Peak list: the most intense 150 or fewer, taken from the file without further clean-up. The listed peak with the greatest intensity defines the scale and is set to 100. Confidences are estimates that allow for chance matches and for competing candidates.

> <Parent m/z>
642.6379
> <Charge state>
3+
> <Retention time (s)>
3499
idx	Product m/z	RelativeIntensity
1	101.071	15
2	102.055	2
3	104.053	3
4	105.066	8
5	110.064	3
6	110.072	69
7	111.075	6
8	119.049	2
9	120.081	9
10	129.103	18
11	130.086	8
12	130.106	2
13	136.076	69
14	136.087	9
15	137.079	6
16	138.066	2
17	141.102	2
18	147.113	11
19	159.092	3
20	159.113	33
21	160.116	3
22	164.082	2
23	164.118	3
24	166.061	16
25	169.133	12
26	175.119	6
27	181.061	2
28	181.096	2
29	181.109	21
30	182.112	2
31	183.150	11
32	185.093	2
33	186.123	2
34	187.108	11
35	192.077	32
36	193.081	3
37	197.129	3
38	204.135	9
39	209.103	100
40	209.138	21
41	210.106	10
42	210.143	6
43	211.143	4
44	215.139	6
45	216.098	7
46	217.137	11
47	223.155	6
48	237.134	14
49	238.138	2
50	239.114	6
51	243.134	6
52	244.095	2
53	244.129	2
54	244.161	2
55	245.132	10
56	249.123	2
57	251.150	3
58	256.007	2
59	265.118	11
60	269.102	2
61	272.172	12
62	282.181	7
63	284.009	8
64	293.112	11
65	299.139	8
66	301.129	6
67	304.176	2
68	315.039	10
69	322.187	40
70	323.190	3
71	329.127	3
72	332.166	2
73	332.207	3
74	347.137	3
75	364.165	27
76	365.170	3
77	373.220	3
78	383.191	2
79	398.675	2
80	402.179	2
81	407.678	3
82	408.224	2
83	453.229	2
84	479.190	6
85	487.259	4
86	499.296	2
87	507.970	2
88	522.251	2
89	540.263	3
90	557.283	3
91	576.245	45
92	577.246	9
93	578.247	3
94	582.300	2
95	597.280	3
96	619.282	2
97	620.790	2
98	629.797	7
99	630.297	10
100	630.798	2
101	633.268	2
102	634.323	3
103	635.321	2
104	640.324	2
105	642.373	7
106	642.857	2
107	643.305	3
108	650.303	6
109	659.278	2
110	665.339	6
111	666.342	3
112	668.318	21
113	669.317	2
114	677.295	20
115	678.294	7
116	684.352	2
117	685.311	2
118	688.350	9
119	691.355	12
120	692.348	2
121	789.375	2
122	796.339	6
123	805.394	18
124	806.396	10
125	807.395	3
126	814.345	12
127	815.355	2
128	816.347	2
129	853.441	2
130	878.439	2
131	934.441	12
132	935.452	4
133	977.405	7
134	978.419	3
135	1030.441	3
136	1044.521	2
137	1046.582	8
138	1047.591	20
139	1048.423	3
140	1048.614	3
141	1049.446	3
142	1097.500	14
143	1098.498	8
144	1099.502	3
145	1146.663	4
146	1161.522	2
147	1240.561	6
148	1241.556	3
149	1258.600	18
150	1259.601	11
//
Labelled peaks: {"147.113": "y1+", "364.165": "y3+", "479.190": "y4+", "576.245": "y5+", "677.295": "y6+", "814.345": "y7+", "407.678": "y7++", "977.405": "y8+", "1161.522": "y10+", "1258.600": "y11+", "629.797": "y11++", "209.103": "b2+", "322.187": "b3+", "453.229": "b4+", "540.263": "b5+", "668.318": "b6+", "383.191": "b7++", "878.439": "b8+", "129.103": "y1-H2O+", "130.086": "y1-NH3+", "244.129": "y2-NH3+", "347.137": "y3-NH3+", "659.278": "y6-H2O+", "796.339": "y7-H2O+", "398.675": "y7-H2O++", "1030.441": "y9-H2O+", "1240.561": "y11-H2O+", "620.790": "y11-H2O++", "685.311": "y12-NH3++", "304.176": "b3-H2O+", "522.251": "b5-H2O+", "650.303": "b6-H2O+", "181.109": "a2+", "640.324": "a6+", "183.150": "int. PL-CO", "211.143": "int. PL", "216.098": "int. SQ", "217.137": "int. LM-CO", "223.155": "int. HL-CO", "239.114": "int. HT", "245.132": "int. LM", "251.150": "int. HL", "282.181": "int. PLA", "301.129": "int. YH", "332.166": "int. LMS", "402.179": "int. YHT", "582.300": "int. PLAYH", "101.071": "Q immonium", "104.053": "M immonium", "110.072": "H immonium", "136.076": "Y immonium", "111.075": "H immonium isotope", "130.106": "y1-H2O+ isotope", "137.079": "Y immonium isotope", "182.112": "a2+ isotope", "210.106": "b2+ isotope", "323.190": "b3+ isotope", "365.170": "y3+ isotope", "577.246": "y5+ isotope", "578.247": "y5+ 2nd isotope", "630.297": "y11++ isotope", "630.798": "y11++ 2nd isotope", "669.317": "b6+ isotope", "678.294": "y6+ isotope", "815.355": "y7+ isotope", "1241.556": "y11-H2O+ isotope", "1259.601": "y11+ isotope"}
Putative peptide: AHLMSQPLAYHTPDCNK
Chance of being right: 99%
Not ruled out: none in contention
Molecular formula: C83H128N24O25S2
Monoisotopic mass: 1924.8924 Da
Matched intensity: 59%
Protein match: Betaine--homocysteine S-methyltransferase 1 (BHMT, Q93088)
Species: Homo sapiens
Precursor neutral mass: 1924.892 Da

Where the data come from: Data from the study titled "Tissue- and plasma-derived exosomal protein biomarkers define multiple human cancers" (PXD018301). The study covers Homo sapiens and Mus musculus. Recorded for this sample: material: exosomes from cell culture supernatant; extract: sequential ultracentrifugation, tryptic digest. Proteins were cut into peptides with trypsin. Ion dissociation was performed by HCD.